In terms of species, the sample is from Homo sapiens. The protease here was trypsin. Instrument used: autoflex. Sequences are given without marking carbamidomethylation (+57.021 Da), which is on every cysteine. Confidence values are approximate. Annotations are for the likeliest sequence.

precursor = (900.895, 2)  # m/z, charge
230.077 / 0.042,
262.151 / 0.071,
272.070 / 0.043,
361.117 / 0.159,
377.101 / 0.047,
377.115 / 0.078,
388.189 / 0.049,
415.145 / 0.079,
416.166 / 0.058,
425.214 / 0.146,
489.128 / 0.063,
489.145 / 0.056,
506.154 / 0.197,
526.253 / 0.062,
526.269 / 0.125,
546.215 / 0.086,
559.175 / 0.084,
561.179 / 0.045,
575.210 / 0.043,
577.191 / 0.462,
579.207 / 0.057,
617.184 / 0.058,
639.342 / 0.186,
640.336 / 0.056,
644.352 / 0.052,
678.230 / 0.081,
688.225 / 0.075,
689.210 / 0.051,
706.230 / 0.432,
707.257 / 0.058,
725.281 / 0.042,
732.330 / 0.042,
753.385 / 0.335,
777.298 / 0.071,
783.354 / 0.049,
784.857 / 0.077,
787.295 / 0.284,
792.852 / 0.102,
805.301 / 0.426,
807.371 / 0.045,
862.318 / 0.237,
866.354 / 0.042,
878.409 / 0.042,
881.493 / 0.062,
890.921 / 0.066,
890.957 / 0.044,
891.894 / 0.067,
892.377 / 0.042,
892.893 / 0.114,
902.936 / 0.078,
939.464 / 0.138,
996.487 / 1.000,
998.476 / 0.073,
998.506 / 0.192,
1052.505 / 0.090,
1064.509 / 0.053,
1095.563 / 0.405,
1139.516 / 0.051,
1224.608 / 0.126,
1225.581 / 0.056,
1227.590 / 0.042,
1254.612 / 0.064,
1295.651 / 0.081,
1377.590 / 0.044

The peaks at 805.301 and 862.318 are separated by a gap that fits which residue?
The gap comes to 57.017. The residue that fits is glycine (G), residue mass 57.021.

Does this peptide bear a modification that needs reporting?
No modification to report.

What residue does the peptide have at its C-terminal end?
The residue is arginine (R).

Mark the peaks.
262.151 -> y2 +SR | 425.214 -> y3 +Y | 526.269 -> y4 +T | 639.342 -> y5 +L | 753.385 -> y6 +N | 939.464 -> y7 +W | 996.487 -> y8 +G | 1095.563 -> y9 +V | 1224.608 -> y10 +E | 1295.651 -> y11 +A | 792.852 -> y13^2+ +CE | 377.115 -> b3 +SEC | 506.154 -> b4 +E | 577.191 -> b5 +A | 706.230 -> b6 +E | 805.301 -> b7 +V | 862.318 -> b8 +G | 559.175 -> b5-H2O | 688.225 -> b6-H2O | 787.295 -> b7-H2O | 891.894 -> precursor-H2O^2+ | 892.377 -> precursor-NH3^2+ | 361.117 -> int(CEA)

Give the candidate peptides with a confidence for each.
SECEAEVGWNLTYSR, 99%

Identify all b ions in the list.
b3, b4, b5, b6, b7 and b8.

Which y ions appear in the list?
y2, y3, y4, y5, y6, y7, y8, y9, y10, y11 and y13.